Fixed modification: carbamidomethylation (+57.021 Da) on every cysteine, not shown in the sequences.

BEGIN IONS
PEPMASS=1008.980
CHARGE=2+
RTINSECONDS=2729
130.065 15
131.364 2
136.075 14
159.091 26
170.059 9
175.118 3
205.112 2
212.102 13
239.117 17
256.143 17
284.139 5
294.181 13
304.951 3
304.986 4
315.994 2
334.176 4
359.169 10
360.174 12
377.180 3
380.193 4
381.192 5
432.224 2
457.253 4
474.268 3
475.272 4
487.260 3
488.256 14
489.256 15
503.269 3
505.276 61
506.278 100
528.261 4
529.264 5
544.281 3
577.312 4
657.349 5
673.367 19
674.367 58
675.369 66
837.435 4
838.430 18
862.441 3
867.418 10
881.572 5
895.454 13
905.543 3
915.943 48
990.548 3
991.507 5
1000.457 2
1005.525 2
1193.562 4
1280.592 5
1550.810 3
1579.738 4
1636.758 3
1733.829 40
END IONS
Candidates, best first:
1. WPPGPTTSSTSSSLSSPGQR | fairly high
PTMs: none
Monoisotopic mass: 2015.9548 Da
Bonds covered: 9 of 19
Taxon: Mus musculus
Labelled peaks:
y1	175.118
y4	457.253
y5	544.281
y12	1193.562
y13	1280.592
y16	1579.738
y17	1636.758
y18	1733.829
y18++	867.418
y19++	915.943
b2	284.139
b3	381.192
a2	256.143
precursor-NH3++	1000.457
Imm-W	159.091

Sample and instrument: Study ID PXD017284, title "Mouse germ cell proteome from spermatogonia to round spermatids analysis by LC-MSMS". The sample derives from Mus musculus. enzyme=trypsin. The peptide ions were fragmented by HCD; the mass spectrometer was Q Exactive HF.